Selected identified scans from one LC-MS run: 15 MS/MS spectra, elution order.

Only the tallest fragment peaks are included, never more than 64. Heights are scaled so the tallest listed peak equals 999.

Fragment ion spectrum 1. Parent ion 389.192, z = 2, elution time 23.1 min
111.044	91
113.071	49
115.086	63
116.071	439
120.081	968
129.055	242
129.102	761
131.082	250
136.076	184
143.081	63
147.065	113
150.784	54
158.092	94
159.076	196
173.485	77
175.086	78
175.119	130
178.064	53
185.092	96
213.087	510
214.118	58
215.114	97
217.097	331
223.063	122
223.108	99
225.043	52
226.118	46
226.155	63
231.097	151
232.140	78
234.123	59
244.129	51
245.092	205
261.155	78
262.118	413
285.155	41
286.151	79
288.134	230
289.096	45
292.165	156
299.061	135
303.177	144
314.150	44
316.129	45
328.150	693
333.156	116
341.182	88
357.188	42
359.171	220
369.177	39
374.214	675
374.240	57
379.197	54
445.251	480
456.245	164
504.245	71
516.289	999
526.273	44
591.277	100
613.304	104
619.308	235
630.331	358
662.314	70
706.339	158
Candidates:
#1 ASYKPDP	high
Annotated peaks: y1 116.071; a2 131.082; imm(Y) 136.076; b2 159.076; y2-H2O 213.087; y2 231.097; y3 328.150; KPD internal 341.182; SYK internal 379.197; y4 456.245; YKPD internal 504.245; y5 619.308; b6 662.314; y6 706.339

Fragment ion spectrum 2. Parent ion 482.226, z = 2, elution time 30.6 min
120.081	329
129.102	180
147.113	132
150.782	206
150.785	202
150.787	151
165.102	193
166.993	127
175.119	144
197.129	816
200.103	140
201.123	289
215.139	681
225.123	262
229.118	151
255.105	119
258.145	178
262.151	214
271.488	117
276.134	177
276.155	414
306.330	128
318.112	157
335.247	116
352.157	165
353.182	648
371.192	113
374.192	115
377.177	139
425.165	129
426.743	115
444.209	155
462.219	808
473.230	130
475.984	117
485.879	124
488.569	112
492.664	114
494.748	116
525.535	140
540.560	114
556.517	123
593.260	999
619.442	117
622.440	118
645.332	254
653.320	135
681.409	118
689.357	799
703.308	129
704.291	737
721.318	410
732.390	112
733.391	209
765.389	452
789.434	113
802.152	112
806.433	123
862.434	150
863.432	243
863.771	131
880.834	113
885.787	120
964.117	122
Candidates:
#1 ELQMGEEK	high
Annotated peaks: y1-H2O 129.102; y1 147.113; a2 215.139; b2-H2O 225.123; y2-H2O 258.145; y2 276.155; MGE internal 318.112; y6-H2O++ 352.157; b3-H2O 353.182; b3 371.192; y4-H2O 444.209; y4 462.219; y5 593.260; y6-H2O 703.308; y6-NH3 704.291; y6 721.318

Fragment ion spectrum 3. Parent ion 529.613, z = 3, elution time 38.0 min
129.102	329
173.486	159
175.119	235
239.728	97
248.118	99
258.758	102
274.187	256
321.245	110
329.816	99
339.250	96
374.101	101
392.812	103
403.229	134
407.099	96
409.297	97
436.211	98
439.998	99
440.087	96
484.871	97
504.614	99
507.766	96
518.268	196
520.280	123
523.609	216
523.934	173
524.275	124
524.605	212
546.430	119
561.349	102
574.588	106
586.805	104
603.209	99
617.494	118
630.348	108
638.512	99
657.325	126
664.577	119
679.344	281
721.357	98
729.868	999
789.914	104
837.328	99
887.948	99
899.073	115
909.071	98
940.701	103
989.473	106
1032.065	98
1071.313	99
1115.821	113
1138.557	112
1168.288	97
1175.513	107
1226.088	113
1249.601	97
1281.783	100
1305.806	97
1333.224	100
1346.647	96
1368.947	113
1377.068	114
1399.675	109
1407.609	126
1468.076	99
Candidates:
#1 KTNADVNAVRDEVR	fairly high
Annotated peaks: y1 175.119; y2 274.187; y3 403.229; y9-H2O++ 520.280; prec-H2O+++ 523.609; prec-NH3+++ 523.934; y10++ 586.805; b12++ 657.325; y12++ 679.344; y13-NH3++ 721.357; y13++ 729.868

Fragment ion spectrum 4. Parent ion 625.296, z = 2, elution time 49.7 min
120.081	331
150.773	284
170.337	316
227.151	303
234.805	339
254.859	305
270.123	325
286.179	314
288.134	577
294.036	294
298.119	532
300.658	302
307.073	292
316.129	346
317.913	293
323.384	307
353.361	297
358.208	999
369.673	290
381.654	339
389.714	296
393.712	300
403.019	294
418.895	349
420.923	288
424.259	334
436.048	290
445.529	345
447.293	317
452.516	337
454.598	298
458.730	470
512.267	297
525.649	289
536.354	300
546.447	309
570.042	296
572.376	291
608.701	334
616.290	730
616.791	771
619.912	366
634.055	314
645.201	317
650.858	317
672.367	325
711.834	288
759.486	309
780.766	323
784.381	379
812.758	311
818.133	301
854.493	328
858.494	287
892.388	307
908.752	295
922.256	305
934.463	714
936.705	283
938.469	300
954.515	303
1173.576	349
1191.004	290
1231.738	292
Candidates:
#1 EWFDGKEPNK	fairly high
Annotated peaks: imm(F) 120.081; a2 288.134; b2-H2O 298.119; b2 316.129; y3 358.208; y8-H2O++ 458.730; prec-H2O++ 616.290; prec-H2O++ M+1 616.791; y6 672.367; b7 892.388; y8 934.463

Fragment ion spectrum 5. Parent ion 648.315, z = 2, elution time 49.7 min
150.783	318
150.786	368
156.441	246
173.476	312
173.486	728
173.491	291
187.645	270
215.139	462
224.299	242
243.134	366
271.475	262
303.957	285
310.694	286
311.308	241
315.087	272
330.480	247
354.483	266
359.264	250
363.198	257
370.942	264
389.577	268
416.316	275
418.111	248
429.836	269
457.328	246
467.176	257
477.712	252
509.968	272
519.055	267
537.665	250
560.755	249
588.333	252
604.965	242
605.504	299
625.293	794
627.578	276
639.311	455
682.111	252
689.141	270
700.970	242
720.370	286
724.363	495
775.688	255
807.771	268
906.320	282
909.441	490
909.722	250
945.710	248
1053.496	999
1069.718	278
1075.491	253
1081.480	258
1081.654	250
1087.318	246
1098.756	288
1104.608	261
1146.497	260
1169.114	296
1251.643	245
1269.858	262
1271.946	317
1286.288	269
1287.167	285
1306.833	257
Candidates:
#1 LEGSGQVFDSTR	fairly high
Annotated peaks: a2 215.139; b2 243.134; y3 363.198; y5 625.293; prec-H2O++ 639.311; y6 724.363; y8 909.441; y10 1053.496

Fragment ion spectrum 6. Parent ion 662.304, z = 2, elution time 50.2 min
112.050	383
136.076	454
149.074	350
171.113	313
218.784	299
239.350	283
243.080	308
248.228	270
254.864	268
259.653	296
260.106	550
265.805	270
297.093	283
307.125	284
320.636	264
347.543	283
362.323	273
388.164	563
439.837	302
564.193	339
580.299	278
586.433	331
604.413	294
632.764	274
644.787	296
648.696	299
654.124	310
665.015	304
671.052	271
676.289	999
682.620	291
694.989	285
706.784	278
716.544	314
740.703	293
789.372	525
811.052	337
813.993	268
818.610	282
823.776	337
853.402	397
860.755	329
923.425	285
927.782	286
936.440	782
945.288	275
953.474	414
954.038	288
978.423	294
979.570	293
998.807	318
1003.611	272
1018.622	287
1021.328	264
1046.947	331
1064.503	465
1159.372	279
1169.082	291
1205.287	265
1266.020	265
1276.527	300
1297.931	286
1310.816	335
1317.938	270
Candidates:
#1 MQQFLGNNEDK	fairly high
Annotated peaks: b2-NH3 243.080; b2 260.106; b3 388.164; y6 676.289; y7 789.372; y8 936.440; y9 1064.503

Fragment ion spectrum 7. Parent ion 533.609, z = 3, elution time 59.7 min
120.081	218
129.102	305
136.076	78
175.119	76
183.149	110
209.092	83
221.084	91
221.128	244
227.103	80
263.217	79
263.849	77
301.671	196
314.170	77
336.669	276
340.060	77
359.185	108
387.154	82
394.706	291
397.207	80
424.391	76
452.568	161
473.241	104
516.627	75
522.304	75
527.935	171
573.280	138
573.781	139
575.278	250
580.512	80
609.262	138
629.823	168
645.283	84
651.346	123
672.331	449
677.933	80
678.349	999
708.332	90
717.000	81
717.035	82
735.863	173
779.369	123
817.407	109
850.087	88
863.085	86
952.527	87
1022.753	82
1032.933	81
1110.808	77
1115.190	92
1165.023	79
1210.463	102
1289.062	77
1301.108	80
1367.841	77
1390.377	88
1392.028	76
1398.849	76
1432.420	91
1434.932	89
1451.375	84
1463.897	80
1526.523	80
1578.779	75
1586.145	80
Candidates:
#1 KDPLAEIDDGDRVR	high
Annotated peaks: y1 175.119; b2-NH3 227.103; y5++ 301.671; LAE internal 314.170; y6++ 359.185; DPLA internal 397.207; y12+++ 452.568; y8++ 473.241; prec-NH3+++ 527.935; y10++ 573.280; y10++ M+1 573.781; y11++ 629.823; y12++ 678.349; y13++ 735.863

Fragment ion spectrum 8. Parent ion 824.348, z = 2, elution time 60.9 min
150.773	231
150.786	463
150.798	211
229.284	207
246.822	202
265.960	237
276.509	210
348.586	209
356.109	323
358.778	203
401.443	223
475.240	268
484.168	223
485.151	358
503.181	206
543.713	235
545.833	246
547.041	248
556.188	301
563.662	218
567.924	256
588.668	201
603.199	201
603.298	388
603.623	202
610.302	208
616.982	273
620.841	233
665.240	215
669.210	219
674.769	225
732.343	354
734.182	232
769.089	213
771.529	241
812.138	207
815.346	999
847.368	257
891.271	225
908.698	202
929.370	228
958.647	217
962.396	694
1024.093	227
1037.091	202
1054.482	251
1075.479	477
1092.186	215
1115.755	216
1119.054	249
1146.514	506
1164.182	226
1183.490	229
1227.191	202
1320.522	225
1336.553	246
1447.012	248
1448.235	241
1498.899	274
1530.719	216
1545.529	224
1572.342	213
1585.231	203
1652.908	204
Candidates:
#1 QDEEALDDEGAWNR	high
Annotated peaks: b3-NH3 356.109; y3 475.240; b4-H2O 484.168; b4-NH3 485.151; b5-NH3 556.188; y5 603.298; y6 732.343; prec-H2O++ 815.346; y7 847.368; y8 962.396; y9 1075.479; y10 1146.514

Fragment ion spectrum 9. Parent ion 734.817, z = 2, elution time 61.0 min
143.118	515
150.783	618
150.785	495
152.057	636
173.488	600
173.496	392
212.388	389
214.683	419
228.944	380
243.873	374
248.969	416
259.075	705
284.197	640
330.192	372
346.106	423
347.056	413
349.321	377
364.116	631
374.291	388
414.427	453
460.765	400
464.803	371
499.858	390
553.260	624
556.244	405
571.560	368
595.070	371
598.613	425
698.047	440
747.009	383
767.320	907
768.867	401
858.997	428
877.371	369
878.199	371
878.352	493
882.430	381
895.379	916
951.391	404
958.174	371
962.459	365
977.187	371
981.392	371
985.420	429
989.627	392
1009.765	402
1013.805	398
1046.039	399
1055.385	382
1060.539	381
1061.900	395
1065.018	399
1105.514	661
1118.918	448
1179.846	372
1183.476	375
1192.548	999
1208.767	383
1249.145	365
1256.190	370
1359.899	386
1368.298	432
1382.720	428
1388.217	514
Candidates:
#1 EM[Oxidation]SPIQFDDDAGK	fairly high
Annotated peaks: b2-H2O 259.075; b3-H2O 346.106; b3 364.116; y10++ 553.260; b5-H2O 556.244; y7 767.320; y8-H2O 877.371; y8-NH3 878.352; y8 895.379; y10 1105.514; y11 1192.548

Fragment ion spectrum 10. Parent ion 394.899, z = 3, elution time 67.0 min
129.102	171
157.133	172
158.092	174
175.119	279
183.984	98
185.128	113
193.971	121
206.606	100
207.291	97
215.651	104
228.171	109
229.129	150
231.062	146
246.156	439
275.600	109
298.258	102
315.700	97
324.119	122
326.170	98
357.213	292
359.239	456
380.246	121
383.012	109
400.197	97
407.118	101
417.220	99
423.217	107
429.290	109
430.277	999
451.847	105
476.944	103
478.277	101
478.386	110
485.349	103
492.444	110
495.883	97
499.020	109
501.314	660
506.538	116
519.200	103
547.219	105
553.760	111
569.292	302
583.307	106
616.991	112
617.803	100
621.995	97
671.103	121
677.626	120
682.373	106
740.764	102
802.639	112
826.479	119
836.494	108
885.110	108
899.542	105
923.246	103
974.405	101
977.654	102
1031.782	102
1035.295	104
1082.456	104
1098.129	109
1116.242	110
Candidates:
#1 VKEPDLAALAR	high
Annotated peaks: LA-CO internal 157.133; y1-NH3 158.092; y1 175.119; LA internal 185.128; b2 228.171; y2-NH3 229.129; y2 246.156; PDL internal 326.170; b3 357.213; y3 359.239; y4 430.277; y5 501.314; b5 569.292; b6 682.373; y8 826.479

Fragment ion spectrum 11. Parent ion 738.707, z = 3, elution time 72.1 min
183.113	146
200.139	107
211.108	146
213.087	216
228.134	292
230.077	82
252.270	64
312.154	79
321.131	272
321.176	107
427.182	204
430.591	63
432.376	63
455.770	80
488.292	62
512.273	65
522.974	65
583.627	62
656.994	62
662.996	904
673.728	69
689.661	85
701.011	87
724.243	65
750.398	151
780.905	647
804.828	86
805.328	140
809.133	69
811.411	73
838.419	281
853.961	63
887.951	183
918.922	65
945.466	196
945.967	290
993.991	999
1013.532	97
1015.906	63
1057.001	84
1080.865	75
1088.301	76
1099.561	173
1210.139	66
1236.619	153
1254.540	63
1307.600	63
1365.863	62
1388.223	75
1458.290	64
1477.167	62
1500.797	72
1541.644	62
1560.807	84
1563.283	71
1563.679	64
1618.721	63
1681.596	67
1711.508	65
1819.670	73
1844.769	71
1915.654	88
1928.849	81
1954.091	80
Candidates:
#1 INPDVDPQVHSYVSTGLASSK	fairly high
Annotated peaks: a2 200.139; b2-NH3 211.108; b2 228.134; PDV internal 312.154; y3 321.176; PDVD internal 427.182; y19+++ 662.996; y20+++ 701.011; y8 750.398; y15++ 780.905; y16++ 838.419; y17++ 887.951; y18++ 945.466; y18++ M+1 945.967; y19++ 993.991; y11 1099.561; y12 1236.619; y15 1560.807

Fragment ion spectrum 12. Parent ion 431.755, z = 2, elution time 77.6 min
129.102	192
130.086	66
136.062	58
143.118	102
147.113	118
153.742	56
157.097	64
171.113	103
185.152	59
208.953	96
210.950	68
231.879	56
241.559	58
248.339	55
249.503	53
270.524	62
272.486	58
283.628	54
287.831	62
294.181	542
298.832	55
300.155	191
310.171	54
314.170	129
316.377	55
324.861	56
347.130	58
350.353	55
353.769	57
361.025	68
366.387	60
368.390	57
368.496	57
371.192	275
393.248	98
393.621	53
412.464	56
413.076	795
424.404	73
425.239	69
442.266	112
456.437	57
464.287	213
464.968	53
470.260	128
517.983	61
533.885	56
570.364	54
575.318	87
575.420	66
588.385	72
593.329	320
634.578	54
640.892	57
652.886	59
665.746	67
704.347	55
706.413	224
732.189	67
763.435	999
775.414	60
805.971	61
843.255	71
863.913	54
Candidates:
#1 VGIEAVFK	high
Annotated peaks: a2 129.102; y1-NH3 130.086; GI-CO internal 143.118; y1 147.113; b2 157.097; GI internal 171.113; y2 294.181; GIE internal 300.155; IEA internal 314.170; GIEA internal 371.192; y3 393.248; a5 442.266; y4 464.287; b5 470.260; y5-H2O 575.318; y5 593.329; y6 706.413; y7 763.435

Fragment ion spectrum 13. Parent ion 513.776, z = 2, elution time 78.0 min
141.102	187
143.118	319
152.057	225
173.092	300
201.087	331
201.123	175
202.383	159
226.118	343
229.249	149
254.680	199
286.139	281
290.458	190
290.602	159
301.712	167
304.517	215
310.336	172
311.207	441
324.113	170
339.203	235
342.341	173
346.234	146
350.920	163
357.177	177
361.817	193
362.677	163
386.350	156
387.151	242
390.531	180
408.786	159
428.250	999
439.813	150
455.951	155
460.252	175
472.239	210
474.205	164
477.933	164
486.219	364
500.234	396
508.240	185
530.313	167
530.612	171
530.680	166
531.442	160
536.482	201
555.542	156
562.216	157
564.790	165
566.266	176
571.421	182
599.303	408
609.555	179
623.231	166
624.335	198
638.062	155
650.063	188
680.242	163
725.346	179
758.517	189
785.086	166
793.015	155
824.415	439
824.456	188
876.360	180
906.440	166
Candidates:
#1 AEIDAVPAGIA	fairly high
Annotated peaks: a2 173.092; b2 201.087; PAG internal 226.118; DAV internal 286.139; AVPA internal 339.203; y5 428.250; a5 472.239; b5 500.234; b6 599.303; b9 824.415

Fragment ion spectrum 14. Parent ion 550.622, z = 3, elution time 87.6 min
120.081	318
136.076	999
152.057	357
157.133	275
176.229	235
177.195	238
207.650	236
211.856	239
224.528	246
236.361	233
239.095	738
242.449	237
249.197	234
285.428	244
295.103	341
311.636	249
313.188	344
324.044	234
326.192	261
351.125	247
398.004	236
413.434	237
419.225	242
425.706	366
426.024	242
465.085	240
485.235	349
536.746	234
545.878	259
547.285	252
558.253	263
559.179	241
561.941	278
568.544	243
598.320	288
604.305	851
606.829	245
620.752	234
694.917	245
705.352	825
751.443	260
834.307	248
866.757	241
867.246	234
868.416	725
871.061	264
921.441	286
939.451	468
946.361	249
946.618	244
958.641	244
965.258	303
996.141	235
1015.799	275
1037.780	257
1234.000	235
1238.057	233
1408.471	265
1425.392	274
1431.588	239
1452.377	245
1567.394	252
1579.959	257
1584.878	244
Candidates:
#1 GDIQALIAYTGQSGQK	high
Annotated peaks: imm(Y) 136.076; IQA internal 313.188; y4 419.225; y8-H2O++ 425.706; b5 485.235; y5 547.285; b6 598.320; y6 604.305; y7 705.352; y8 868.416; y9-H2O 921.441; y9 939.451

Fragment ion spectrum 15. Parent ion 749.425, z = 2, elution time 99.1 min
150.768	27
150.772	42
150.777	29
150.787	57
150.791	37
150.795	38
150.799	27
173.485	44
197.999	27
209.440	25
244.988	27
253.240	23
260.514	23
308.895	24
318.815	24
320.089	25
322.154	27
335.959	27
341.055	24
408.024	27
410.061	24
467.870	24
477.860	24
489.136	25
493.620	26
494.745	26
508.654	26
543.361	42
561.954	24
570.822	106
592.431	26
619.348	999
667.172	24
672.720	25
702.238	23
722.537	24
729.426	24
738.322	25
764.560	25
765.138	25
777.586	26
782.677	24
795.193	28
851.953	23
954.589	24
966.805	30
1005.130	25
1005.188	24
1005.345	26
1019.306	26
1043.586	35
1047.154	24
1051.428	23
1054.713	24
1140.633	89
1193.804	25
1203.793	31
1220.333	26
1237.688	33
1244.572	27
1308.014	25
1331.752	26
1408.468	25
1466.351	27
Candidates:
#1 FLPPATAAADAALLR	fairly high
Annotated peaks: y5 543.361; y12++ 570.822; y13++ 619.348; y7 729.426; y11 1043.586; y12 1140.633; y13 1237.688

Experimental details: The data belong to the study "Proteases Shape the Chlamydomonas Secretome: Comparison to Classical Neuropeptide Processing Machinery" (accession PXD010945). Sampled organism(s): Chlamydomonas reinhardtii. Digest: trypsin. Instrument of acquisition: Orbitrap Fusion.